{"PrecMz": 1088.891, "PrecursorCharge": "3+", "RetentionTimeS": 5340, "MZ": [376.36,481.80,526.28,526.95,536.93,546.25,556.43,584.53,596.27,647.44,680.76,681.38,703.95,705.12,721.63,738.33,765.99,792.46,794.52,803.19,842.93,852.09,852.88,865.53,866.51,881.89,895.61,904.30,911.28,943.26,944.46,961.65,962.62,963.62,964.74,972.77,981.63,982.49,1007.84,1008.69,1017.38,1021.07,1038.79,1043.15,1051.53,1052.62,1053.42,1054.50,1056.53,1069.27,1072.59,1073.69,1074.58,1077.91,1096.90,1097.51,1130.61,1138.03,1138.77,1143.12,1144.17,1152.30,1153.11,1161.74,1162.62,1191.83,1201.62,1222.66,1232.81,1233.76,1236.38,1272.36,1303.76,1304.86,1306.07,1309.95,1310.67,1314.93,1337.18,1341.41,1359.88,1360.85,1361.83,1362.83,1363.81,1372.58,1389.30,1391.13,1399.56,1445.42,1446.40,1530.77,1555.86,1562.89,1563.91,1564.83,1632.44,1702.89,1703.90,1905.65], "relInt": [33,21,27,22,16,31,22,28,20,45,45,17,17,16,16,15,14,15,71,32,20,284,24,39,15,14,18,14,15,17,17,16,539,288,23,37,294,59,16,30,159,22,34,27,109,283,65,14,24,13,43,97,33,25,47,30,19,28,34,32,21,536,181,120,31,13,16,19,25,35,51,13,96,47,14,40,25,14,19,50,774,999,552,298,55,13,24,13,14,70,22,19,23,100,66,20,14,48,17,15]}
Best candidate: [TMT6plex]-RVVHASGDASYSAGDSGDAAAQPAFTGIK[TMT6plex] [secure, 99%]
PTMs: a TMT 6/10/11-plex tag on the N-terminus and a TMT 6/10/11-plex tag on K29; Theoretical neutral mass: 3263.6577 Da; Protein match: Band 4.1-like protein 3 (EPB41L3, Q9Y2J2); Position in protein: 862-890; Organism: Homo sapiens
Ions assigned:
* 1359.88 = b26++
* 962.62 = y7
* 1152.30 = b22++
* 981.63 = b18++
* 963.62 = y7 13C
* 852.09 = b15++
* 1052.62 = b20++
* 1017.38 = b19++
* 1161.74 = y9
* 1051.53 = b8
* 1562.89 = y14
* 1073.69 = y8-NH3
* 1303.76 = y11
* 1445.42 = b28++
* 1563.91 = y14 13C
* 1341.41 = y26++
* 1702.89 = b15
* 1304.86 = y11 13C
* 647.44 = y4
* 865.53 = y6
* 376.36 = y1
* 1074.58 = y8-NH3 13C
* 1143.12 = b22-H2O++
* 1162.62 = y9 13C
* 584.53 = b3
* 526.28 = b8++
* 1232.81 = y10
* 556.43 = a3
* 481.80 = y7++
* 842.93 = b15-H2O++
* 1703.90 = b15 13C
* 866.51 = y6 13C

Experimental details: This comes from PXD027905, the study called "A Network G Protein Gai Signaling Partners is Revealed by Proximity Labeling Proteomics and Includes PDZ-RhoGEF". Source species: Homo sapiens. Proteins were digested with trypsin. Instrument used: Orbitrap Fusion. Fragmentation used: CID. Fragment masses are of low resolution, good to about 0.5 m/z.